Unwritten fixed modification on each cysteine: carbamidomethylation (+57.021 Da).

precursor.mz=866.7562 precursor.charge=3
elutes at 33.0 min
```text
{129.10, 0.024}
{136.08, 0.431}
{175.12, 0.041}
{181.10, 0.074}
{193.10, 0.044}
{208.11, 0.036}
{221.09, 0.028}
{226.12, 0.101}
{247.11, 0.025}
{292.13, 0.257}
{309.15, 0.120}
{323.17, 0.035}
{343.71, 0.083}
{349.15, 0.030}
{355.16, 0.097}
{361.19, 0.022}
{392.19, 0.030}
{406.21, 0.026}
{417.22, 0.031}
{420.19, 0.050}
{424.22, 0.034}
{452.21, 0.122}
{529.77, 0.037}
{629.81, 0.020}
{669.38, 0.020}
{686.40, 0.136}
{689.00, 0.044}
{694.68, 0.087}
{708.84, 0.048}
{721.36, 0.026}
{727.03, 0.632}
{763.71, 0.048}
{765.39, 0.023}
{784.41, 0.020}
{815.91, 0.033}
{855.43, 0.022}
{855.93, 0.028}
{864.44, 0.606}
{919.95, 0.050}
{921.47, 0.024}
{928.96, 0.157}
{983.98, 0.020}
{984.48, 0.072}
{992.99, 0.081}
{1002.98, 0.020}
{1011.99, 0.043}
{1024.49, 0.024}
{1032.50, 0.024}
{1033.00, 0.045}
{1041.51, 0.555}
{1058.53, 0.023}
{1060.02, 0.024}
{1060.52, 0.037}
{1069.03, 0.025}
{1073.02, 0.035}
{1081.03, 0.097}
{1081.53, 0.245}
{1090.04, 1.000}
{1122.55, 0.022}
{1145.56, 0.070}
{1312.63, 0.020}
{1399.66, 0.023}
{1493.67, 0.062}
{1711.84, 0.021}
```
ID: AGYQPPQEPTLSAAEQEDLRNQR
Estimated confidence: very strong
Modifications: none
Elemental formula: C109H172N34O40
Precursor mass error: -0.1 ppm
Backbone bonds with an ion: 14 of 22
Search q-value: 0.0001
Measured neutral mass: 2597.247 Da
Labelled peaks:
136.08	Y immonium
175.12	y1
193.10	GY-CO internal
221.09	GY internal
226.12	QP internal
292.13	b3
323.17	QPP internal
343.71	y5^2+
349.15	GYQ internal
355.16	PQE internal
392.19	a4
417.22	y3
420.19	b4
452.21	PPQE internal
529.77	y8^2+
629.81	y10^2+
669.38	y5-NH3
686.40	y5
708.84	y12^2+
765.39	y13^2+
784.41	y6-NH3
815.91	y14^2+
855.43	y15-H2O^2+
855.93	y15-H2O^2+ isotope
864.44	y15^2+
919.95	y16-H2O^2+
928.96	y16^2+
983.98	y17-H2O^2+
984.48	y17-NH3^2+
992.99	y17^2+
1032.50	y18-H2O^2+
1033.00	y18-NH3^2+
1041.51	y18^2+
1058.53	y8
1081.03	y19-H2O^2+
1081.53	y19-NH3^2+
1090.04	y19^2+
1145.56	y20-NH3^2+
1312.63	y11-NH3
1399.66	y12-NH3

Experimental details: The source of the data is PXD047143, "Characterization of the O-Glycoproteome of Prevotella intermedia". Organism: Prevotella intermedia ATCC 25611 = DSM 20706. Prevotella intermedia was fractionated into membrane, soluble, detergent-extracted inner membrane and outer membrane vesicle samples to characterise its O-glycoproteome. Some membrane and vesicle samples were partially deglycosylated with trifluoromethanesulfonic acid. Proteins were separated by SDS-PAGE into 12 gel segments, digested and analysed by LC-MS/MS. The protease here was trypsin. Acquisition instrument: Orbitrap Fusion Lumos.